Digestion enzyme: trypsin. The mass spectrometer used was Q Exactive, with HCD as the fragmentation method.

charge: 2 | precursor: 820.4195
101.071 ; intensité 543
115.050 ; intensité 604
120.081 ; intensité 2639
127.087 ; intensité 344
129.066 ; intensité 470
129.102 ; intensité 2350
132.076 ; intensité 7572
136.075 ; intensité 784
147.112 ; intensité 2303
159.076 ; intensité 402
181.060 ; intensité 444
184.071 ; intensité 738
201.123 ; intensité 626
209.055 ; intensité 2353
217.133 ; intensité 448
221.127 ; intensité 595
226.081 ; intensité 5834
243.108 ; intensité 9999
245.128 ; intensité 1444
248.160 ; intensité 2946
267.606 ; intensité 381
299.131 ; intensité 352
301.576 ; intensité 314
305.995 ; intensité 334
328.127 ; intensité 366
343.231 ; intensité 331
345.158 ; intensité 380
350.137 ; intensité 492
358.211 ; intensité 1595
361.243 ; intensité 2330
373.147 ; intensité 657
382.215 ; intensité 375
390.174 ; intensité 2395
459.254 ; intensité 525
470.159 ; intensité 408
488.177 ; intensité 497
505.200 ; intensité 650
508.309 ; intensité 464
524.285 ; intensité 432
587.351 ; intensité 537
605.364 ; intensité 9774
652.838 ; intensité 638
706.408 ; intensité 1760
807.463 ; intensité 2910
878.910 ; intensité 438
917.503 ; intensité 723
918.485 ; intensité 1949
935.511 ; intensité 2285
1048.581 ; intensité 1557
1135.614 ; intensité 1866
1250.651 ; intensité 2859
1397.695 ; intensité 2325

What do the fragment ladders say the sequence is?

For precursor m/z 820.4195 and charge 2+: neutral mass 1638.824 Da.

y-ion series, C-terminus onward, starting at 19.018 (water plus a proton):
y1 147.112: +128.094 = K
y2 248.160: +101.048 = T
y3 361.243: +113.083 = L/I
y4 508.309: +147.066 = F
y5 605.364: +97.055 = P
y6 706.408: +101.044 = T
y7 807.463: +101.055 = T
y8 935.511: +128.048 = Q
y9 1048.581: +113.070 = L/I
y10 1135.614: +87.033 = S
y11 1250.651: +115.037 = D
From the last y ion to the intact peptide (MH+): 389.18 = unidentified residues

Stepping through the b ions from the N-terminus, beginning from a proton (1.007):
b2 243.108: +242.101 = a mass that would fit N + Q
b3 390.174: +147.066 = F
b4 505.200: +115.026 = D

Result: [242.101]FDSLQTTPFLTK, incomplete where a mass is shown. L = Leu or Ile.

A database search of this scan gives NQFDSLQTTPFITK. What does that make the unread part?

- NQ: calculated 242.102, observed 242.101
Its calculated mass is 1638.825 Da, and the precursor gives 1638.824.

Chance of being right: 99%
Ions assigned:
- 101.071: Q immonium
- 120.081: F immonium
- 129.102: y1-H2O
- 147.112: y1
- 201.123: internal SL
- 217.133: internal PF-CO
- 226.081: b2-NH3
- 243.108: b2
- 245.128: internal PF
- 248.160: y2
- 343.231: y3-H2O
- 358.211: internal PFI
- 361.243: y3
- 373.147: b3-NH3
- 390.174: b3
- 459.254: y8-H2O 2+
- 488.177: b4-NH3
- 505.200: b4
- 508.309: y4
- 587.351: y5-H2O
- 605.364: y5
- 706.408: y6
- 807.463: y7
- 917.503: y8-H2O
- 918.485: y8-NH3
- 935.511: y8
- 1048.581: y9
- 1135.614: y10
- 1250.651: y11